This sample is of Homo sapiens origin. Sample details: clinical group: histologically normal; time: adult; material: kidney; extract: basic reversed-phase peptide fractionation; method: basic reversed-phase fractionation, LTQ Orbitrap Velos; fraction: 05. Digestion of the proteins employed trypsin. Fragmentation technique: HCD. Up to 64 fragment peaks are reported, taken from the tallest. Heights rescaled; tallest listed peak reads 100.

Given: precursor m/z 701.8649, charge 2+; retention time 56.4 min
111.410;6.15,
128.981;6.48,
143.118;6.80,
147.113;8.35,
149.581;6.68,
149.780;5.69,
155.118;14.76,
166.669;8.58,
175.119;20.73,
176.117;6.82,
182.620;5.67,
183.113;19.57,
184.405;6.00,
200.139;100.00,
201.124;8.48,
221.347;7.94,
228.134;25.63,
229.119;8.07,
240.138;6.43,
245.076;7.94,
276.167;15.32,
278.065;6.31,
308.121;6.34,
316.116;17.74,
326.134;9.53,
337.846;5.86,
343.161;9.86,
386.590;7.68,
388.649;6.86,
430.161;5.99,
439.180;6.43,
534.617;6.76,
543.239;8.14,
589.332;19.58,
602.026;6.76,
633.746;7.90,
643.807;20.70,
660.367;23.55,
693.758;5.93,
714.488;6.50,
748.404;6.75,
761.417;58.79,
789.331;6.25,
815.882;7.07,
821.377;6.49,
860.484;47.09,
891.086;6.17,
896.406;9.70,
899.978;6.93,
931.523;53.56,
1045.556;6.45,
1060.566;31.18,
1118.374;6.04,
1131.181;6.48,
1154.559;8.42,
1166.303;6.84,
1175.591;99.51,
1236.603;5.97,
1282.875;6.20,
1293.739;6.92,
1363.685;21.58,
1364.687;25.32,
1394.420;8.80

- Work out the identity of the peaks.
  y1+: 175.119
y2+: 276.167
y5+: 589.332
y6+: 660.367
y7+: 761.417
y8+: 860.484
y9+: 931.523
y10+: 1060.566
y11+: 1175.591
b2+: 228.134
b3+: 343.161
b5+: 543.239
b3-NH3+: 326.134
a2+: 200.139
internal-VT-H2O: 183.113
internal-VT: 201.124
internal-ID: 229.119
internal-DQ[Deamidated]: 245.076
internal-DQ[Deamidated]A: 316.116

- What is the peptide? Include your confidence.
  NIDQ[Deamidated]AVTAALETR
Posterior probability: 99%

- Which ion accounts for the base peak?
  The peak at m/z 200.139 is the ion a2+, which here means the first 2 residues (NI), charge 1+, minus CO.

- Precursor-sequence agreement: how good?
  Theoretical m/z = 701.8623, thus error = +3.8 ppm.

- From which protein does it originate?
  Glutathione hydrolase 1 proenzyme (GGT1, P19440), residues 518 to 530 (not unique: other genes encoding it, 4).

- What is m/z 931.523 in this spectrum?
  You are looking at y9+ at m/z 931.523, which corresponds to the last 9 residues (AVTAALETR), charge 1+.